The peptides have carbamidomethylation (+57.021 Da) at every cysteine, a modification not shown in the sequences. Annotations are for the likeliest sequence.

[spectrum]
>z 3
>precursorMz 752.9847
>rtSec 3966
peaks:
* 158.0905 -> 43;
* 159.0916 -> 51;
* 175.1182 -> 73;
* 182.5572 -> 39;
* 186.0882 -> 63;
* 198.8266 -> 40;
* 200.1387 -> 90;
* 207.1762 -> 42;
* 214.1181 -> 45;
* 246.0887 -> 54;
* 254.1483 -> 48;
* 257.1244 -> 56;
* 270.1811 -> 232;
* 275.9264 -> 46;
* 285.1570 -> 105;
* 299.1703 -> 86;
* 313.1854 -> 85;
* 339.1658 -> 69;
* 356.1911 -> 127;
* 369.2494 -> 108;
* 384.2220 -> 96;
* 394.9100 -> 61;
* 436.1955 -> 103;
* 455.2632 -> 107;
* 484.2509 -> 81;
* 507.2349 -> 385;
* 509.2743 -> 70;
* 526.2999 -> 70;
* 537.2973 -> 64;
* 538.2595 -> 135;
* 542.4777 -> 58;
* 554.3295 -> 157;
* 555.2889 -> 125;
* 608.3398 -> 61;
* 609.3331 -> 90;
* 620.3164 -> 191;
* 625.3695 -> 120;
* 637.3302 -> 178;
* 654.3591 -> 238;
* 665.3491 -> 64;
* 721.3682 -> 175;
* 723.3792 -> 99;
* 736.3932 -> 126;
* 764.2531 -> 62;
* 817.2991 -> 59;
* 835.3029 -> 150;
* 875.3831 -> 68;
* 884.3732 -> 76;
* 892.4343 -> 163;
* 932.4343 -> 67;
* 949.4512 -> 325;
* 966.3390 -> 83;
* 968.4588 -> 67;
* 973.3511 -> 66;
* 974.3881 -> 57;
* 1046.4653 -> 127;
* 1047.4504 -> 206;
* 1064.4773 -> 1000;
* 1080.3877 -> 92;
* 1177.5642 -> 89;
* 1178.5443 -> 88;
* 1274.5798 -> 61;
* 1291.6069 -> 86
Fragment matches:
y1: 175.12
y3: 436.20
y4: 507.23
y5: 620.32
y6: 721.37
y8: 892.43
y9: 949.45
y10: 1064.48
y11: 1177.56
y12: 1291.61
b8: 835.30
b9: 966.34
b10: 1080.39
y1-NH3: 158.09
y9-NH3: 932.43
y10-H2O: 1046.47
y10-NH3: 1047.45
y12-NH3: 1274.58
b8-H2O: 817.30
int(MN): 246.09
Best match: EGICGSCAMNIN[Deamidated]GGNTLACTR
Confidence: 99%
Precursor mass error: -3.0 ppm
Intensity explained: 48%
Cleavages seen: 11 of 20
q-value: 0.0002
Organism: Homo sapiens

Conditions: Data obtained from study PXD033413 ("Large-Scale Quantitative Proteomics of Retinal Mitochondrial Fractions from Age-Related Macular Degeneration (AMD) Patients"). The sample was taken from Homo sapiens. The sample: material: retinal pigment epithelium, organelle-enriched fraction; clinical group: early AMD (Minnesota Grading System stage 2). Cleavage enzyme: trypsin. Spectra were acquired on Orbitrap Fusion Lumos.